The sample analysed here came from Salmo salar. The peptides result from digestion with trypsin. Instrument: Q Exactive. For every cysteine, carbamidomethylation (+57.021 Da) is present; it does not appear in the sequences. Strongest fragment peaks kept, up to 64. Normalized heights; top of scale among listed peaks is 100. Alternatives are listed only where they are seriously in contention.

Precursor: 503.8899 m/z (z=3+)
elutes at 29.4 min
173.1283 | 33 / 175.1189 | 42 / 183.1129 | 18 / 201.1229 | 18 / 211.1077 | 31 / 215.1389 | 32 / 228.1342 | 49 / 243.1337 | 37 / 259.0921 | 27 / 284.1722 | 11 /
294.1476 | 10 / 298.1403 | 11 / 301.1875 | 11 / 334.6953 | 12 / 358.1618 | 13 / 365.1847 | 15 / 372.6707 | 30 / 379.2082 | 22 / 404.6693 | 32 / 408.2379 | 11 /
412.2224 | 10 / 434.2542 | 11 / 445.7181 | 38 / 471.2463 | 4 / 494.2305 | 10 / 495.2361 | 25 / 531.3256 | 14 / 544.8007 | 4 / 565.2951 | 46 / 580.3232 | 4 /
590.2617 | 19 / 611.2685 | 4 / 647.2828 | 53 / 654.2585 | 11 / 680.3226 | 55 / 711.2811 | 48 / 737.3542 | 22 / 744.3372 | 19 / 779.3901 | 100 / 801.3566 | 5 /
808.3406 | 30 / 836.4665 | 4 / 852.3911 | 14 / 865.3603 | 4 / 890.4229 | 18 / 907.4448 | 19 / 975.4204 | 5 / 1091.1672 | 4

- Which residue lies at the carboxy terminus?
  Lysine, written K.

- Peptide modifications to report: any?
  Yes, as follows: oxidation on M13.

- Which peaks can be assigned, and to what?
    294.1476 y2+
  365.1847 y3+
  494.2305 y4+
  654.2585 y5+
  711.2811 y6+
  808.3406 y7+
  404.6693 y7++
  865.3603 y8+
  243.1337 b2+
  471.2463 b4+
  301.1875 y3-CH4SO+
  590.2617 y5-CH4SO+
  647.2828 y6-CH4SO+
  744.3372 y7-CH4SO+
  372.6707 y7-CH4SO++
  801.3566 y8-CH4SO+
  975.4204 y10-CH4SO+
  215.1389 a2+
  358.1618 EEV internal

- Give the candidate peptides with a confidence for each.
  {"IEEVSSGPGCEAM(ox)K": "99%"}

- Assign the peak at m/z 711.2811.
  The peak at m/z 711.2811 is y6+: the last 6 residues (GCEAMK), charge 1+.

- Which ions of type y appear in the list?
  y2, y3, y4, y5, y6, y7 and y8.

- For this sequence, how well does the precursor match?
  The expected m/z is 503.8902, making the error -0.5 ppm.